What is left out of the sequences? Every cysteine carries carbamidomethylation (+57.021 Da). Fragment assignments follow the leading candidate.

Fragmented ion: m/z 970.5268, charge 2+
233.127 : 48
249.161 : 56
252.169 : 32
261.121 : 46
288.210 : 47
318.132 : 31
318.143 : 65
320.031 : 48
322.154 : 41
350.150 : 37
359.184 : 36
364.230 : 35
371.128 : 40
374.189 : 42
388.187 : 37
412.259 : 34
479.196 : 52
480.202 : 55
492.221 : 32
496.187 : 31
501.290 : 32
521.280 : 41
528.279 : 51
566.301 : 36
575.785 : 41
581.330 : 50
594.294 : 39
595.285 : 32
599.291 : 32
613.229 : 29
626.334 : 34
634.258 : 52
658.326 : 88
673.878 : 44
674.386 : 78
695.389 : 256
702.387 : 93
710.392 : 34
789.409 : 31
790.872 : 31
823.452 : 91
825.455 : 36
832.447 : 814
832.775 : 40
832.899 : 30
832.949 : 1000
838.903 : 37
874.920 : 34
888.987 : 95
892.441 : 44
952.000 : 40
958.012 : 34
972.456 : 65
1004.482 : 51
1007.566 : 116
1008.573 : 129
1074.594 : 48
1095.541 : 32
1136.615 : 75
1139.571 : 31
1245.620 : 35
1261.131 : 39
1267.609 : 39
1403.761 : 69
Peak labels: [(695.389, "y5"), (823.452, "y6"), (1007.566, "y8"), (1136.615, "y9"), (673.878, "y11++"), (1403.761, "y12"), (702.387, "y12++"), (832.447, "y14++"), (888.987, "y15++"), (594.294, "b5"), (249.161, "a2"), (566.301, "a5"), (318.143, "int PYG"), (521.280, "int PYLF"), (528.279, "int PYGPI"), (832.949, "y14++ isotope"), (1008.573, "y8 isotope")]
What it could be:
* YLPYGPIEALQPYLFR: 99%
Modified residues: none | Molecular formula: C96H138N20O23 | Monoisotopic mass: 1939.0244 Da | Share of listed intensity explained: 61%

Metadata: The sample was obtained from Adineta vaga. Conditions of this sample: material: whole animal soluble protein extract. Proteins were subjected to digestion with trypsin. The instrument in this experiment was timsTOF Pro.